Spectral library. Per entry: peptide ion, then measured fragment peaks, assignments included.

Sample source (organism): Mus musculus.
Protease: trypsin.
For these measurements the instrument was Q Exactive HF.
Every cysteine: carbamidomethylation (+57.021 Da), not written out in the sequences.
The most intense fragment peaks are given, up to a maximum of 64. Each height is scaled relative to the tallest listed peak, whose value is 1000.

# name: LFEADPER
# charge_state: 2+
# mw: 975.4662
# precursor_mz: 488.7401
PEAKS
[102.06 17] = immonium E, [110.07 87], [112.09 17] = immonium R-17, [116.07 19], [119.05 16], [120.08 578] = immonium F, [129.07 16], [129.10 60],
[131.12 16], [133.09 28], [136.08 341], [143.12 14], [144.05 13], [147.11 19], [148.06 35], [158.09 35] = y1-17,
[171.08 16], [175.12 331] = y1, [178.05 56], [183.11 13], [185.17 64], [187.15 15], [189.09 11], [190.12 15],
[199.11 32] = internal PE-28, [210.03 16], [213.16 14], [216.31 31], [227.10 43] = internal PE, [233.17 366] = a2, [235.12 16], [235.14 210],
[237.13 12], [244.13 11], [249.12 48] = internal FE-28, [255.15 86], [261.16 60] = b2, [263.14 38], [269.13 12], [272.17 23],
[277.12 21] = internal FE, [298.10 13], [312.17 11], [314.15 11], [341.18 16], [343.21 17], [348.16 11] = internal FEA, [371.24 19],
[383.21 18] = y3-18, [384.19 101] = y3-17, [398.20 11], [401.21 1000] = y3, [444.26 88], [486.27 48], [499.22 13] = y4-17, [516.24 14] = y4,
[545.34 18], [587.27 98] = y5, [604.29 123], [623.33 51], [698.31 24] = y6-18, [716.32 188] = y6, [717.37 285], [863.39 48] = y7
//
Probability correct: 99%

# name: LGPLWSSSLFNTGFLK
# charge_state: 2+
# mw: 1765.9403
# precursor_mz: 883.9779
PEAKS
[101.07 114], [110.07 142], [120.08 1000] = immonium F, [125.03 68], [127.09 118] = internal GP-28, [129.10 438] = y1-18, [130.05 89], [130.09 87] = y1-17,
[136.08 394], [147.11 131] = y1, [148.06 116], [155.08 321] = internal GP, [159.08 98], [159.09 522] = immonium W, [183.15 889] = internal PL-28, [197.13 109],
[201.12 88] = internal SL, [211.14 400] = internal PL, [217.19 79], [233.16 95], [240.17 148] = a3, [259.09 86], [260.19 88] = y2, [268.17 569] = b3,
[312.17 102], [353.26 208], [393.25 151], [419.23 93] = internal TGFL, [426.25 90], [430.20 85], [464.29 162] = y4, [465.28 61],
[481.21 87], [484.25 102], [494.32 94], [515.26 114], [565.33 197] = y5, [679.37 144] = y6, [793.50 107], [851.33 135],
[1113.58 136] = y10, [1163.18 146], [1200.63 324] = y11
//
Probability correct: 98%